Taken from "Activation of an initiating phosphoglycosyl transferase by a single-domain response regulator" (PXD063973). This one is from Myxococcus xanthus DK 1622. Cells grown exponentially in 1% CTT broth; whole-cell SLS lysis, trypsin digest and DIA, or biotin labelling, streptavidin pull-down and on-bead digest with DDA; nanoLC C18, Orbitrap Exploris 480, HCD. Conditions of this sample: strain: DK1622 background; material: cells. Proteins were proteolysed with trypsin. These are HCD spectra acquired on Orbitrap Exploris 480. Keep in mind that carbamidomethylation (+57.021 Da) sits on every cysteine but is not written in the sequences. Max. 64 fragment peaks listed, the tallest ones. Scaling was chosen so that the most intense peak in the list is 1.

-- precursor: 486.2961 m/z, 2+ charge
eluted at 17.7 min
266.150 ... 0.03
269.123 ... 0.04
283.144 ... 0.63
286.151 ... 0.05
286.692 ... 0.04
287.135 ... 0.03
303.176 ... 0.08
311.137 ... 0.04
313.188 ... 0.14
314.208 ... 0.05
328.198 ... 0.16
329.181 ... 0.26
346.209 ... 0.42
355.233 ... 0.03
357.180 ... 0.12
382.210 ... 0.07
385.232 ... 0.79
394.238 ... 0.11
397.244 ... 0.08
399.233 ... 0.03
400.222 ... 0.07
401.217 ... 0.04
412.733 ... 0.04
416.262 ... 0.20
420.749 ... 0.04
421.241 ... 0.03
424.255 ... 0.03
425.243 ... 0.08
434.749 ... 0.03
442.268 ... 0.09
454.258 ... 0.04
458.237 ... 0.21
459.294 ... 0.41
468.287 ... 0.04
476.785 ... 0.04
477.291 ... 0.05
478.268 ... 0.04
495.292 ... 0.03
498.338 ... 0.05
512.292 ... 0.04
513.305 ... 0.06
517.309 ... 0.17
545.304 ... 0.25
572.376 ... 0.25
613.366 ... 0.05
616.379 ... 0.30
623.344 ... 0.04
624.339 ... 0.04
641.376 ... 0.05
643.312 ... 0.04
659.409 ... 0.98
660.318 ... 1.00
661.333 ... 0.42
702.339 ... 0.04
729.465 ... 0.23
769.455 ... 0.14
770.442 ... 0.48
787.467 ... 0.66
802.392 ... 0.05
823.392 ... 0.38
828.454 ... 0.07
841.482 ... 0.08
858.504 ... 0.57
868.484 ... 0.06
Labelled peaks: 346.209 y3 +QAK; 459.294 y4 +I; 572.376 y5 +L; 286.692 y5^2; 659.409 y6 +S; 787.467 y7 +Q; 394.238 y7^2; 858.504 y8 +A; 313.188 b3 +LAQ; 400.222 b4 +S; 513.305 b5 +L; 328.198 y3-H2O; 329.181 y3-NH3; 442.268 y4-NH3; 769.455 y7-H2O; 770.442 y7-NH3; 385.232 y7-H2O^2; 841.482 y8-NH3; 420.749 y8-H2O^2; 421.241 y8-NH3^2; 382.210 b4-H2O; 495.292 b5-H2O; 477.291 precursor-H2O^2; 314.208 int. SLI; 355.233 int. LIQ
Proposed peptide: LAQSLIQAK, 99%
Theoretical neutral mass: 970.5811 Da
Precursor mass error: -3.6 ppm
Intensity explained: 54%
Taxon: Myxococcus xanthus
Measured neutral mass: 970.578 Da
Likely interfering peptide: AASGADIPLR (2+, m/z 485.77): 287.135 b4; 498.338 y4; 613.366 y5; 828.454 y8